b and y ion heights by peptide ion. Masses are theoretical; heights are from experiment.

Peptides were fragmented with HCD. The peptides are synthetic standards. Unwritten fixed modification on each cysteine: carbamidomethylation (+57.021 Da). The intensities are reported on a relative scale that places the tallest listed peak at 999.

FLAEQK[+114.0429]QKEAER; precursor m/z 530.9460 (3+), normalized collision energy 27
175.119/30 y1
261.160/100 b2
332.197/20 b3
375.199/10 y3
501.770/20 y7^2+
504.241/20 y4
565.799/60 y8^2+
608.820/20 b9^2+
630.321/100 y9^2+
632.336/20 y5
665.839/999 y10^2+
722.381/150 y11^2+
760.395/10 y6

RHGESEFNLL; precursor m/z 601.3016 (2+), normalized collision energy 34
132.102/70 y1
245.186/120 y2
284.135/40 b5^2+
294.167/70 b2
348.657/220 b6^2+
351.189/20 b3
422.191/190 b7^2+
479.212/420 b8^2+
480.231/130 b4
535.754/100 b9^2+
567.263/100 b5
696.306/779 b6
843.374/509 b7
957.417/999 b8
1070.501/60 b9

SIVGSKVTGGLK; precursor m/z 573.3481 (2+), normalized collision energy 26
147.113/110 y1
201.123/400 b2
260.197/10 y2
300.192/60 b3
374.240/20 y4
423.756/180 y9^2+
444.245/10 b5
473.290/999 y10^2+
475.287/60 y5
529.832/90 y11^2+
574.356/180 y6
671.409/20 b7
702.451/70 y7
789.483/100 y8
846.504/519 y9
886.499/20 b10
945.573/559 y10
999.583/60 b11

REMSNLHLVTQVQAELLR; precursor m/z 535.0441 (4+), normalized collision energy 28
175.119/90 y1
288.203/70 y2
301.187/10 y5^2+
365.216/10 y6^2+
401.287/200 y3
414.751/20 y7^2+
434.708/190 b7^2+
470.250/30 b12^3+
491.250/310 b8^2+
530.330/310 y4
536.616/10 b14^3+
540.785/509 b9^2+
591.308/380 b10^2+
601.367/999 y5
655.338/989 b11^2+
704.872/390 b12^2+
729.425/519 y6
731.350/30 b6
768.901/90 b13^2+
804.420/10 b14^2+
828.494/60 y7
868.409/50 b7
868.941/10 b15^2+
981.493/40 b8
1080.562/20 b9

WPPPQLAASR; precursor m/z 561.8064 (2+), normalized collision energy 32
175.119/20 y1
284.139/130 b2
371.714/150 y7^2+
381.192/40 b3
404.225/20 y4
420.240/609 y8^2+
468.767/490 y9^2+
517.309/40 y5
645.368/30 y6
742.421/200 y7
839.473/999 y8
936.526/90 y9